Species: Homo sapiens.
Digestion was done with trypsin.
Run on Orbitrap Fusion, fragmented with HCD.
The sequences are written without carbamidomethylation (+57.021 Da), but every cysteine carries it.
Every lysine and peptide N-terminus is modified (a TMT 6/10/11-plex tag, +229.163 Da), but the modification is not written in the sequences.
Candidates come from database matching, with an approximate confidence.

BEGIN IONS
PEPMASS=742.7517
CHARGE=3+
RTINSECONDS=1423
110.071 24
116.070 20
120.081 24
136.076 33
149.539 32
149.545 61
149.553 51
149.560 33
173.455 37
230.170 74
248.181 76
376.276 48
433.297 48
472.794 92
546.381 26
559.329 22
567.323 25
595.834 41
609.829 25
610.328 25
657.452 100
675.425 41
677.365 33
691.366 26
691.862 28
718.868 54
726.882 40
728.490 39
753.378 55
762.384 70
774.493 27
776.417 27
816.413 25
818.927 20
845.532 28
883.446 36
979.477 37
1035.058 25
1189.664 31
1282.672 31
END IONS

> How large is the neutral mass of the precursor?
The value is 2225.233 Da, the product of (m/z − 1.00728) and 3.

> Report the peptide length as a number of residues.
13 residues long.

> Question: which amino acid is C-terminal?
K (lysine).

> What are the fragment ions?
376.276 is y1 +K, 433.297 is y2 +G, 546.381 is y3 +L, 675.425 is y4 +E, 774.493 is y5 +V, 845.532 is y6 +A, 1282.672 is y9 +CNY, 472.794 is b4(2+), 609.829 is b6(2+) +CN, 691.366 is b7(2+) +Y, 726.882 is b8(2+) +A, 776.417 is b9(2+) +V, 136.076 is imm. Y, 230.170 is tag ion, 610.328 is b6(2+)+i, 691.862 is b7(2+)+i

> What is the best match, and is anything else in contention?
KLEN[Deamidated]CNYAVELGK
Estimated probability: 0.98

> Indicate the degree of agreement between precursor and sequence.
The expected m/z is 742.7518, making the error -0.1 ppm.

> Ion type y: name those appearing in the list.
y1, y2, y3, y4, y5, y6 and y9.